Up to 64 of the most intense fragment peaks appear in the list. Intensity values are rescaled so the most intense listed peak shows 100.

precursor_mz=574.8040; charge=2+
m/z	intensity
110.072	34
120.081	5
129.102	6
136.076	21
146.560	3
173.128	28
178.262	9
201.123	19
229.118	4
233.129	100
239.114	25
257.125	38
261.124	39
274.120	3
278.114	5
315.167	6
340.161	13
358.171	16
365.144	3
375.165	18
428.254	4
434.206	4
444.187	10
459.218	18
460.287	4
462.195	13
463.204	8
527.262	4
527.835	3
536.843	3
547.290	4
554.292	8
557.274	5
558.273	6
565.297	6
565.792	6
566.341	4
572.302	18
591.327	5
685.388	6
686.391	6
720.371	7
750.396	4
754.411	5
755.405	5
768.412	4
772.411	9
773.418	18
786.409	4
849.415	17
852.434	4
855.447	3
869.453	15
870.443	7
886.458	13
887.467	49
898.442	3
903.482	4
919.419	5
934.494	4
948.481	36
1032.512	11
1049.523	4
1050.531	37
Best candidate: TVVEEMIATR
Confidence: high, 99%
Mods: none
Formula: C48H85N13O17S
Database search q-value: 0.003
Protein: PHD finger protein 3 (PHF3, Q92576)
Position in protein: 307-316
Precursor neutral mass: 1147.593 Da
Order not shown by the fragments: T1-V2, I7-R10
Peak labels: 173.128 (a2) | 201.123 (b2) | 460.287 (y4) | 558.273 (b5) | 565.792 (precursor-H2O++) | 591.327 (y5) | 720.371 (y6) | 849.415 (y7) | 948.481 (y8)

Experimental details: Sample origin: Homo sapiens. Conditions of this sample: clinical group: acute myeloid leukemia; extract: HLA-bound peptides (immunoprecipitation). The analysis was done without digesting the sample with a protease. Peptide fragmentation: HCD.